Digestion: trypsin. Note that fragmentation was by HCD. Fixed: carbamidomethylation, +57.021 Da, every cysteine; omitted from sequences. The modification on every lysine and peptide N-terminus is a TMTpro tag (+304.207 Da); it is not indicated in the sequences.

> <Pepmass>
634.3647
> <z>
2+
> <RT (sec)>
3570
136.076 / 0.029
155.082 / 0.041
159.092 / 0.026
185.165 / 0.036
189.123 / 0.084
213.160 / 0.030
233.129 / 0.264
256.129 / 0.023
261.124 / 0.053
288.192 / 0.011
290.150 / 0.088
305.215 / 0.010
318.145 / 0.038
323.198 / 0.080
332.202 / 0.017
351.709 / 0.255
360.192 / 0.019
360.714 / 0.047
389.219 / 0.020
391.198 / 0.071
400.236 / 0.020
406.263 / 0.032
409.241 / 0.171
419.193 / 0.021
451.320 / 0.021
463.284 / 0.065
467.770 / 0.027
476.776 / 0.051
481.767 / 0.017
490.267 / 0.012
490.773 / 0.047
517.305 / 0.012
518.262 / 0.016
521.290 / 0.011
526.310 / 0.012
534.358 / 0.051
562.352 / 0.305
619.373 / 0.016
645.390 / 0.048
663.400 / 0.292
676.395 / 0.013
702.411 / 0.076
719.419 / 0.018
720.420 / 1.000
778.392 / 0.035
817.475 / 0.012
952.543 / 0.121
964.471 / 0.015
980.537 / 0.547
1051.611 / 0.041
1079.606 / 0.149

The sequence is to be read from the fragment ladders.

Precursor neutral mass is 1266.715 Da (m/z 634.3647, charge state 2+).

Start at 1.007 (a proton) and follow the b series from the N-terminus:
b1 406.263: +405.256 = T with the terminal +304.21
b2 463.284: +57.021 = G
b3 562.352: +99.068 = V
b4 663.400: +101.048 = T
b5 720.420: +57.020 = G
b6 817.475: +97.055 = P
b7 980.537: +163.062 = Y
b8 1079.606: +99.069 = V
From the final b ion to the whole peptide (MH+ minus water): 170.11 = a gap consistent with A + V, or G + L/I

What the steps support is TGVTGPYV(170.11 Da); they leave the rest open.

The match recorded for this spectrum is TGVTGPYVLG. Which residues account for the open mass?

LG accounts for the 170.11 gap (calc. 170.106).
Peptide mass: 1266.714 Da (calculated).

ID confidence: almost certain
Fragment annotation: 136.08 -> Imm-Y; 155.08 -> internal-GP; 185.17 -> internal-VL-CO; 189.12 -> y2; 213.16 -> internal-VL; 233.13 -> internal-PY-CO; 256.13 -> internal-TGP; 261.12 -> internal-PY; 288.19 -> y3; 305.22 -> cleaved tag; 318.15 -> internal-GPY; 360.19 -> internal-PYV; 406.26 -> b1; 419.19 -> internal-TGPY; 463.28 -> b2; 534.36 -> a3; 562.35 -> b3; 645.39 -> b4-H2O; 663.40 -> b4; 702.41 -> b5-H2O; 720.42 -> b5; 817.48 -> b6; 952.54 -> a7; 980.54 -> b7; 1051.61 -> a8; 1079.61 -> b8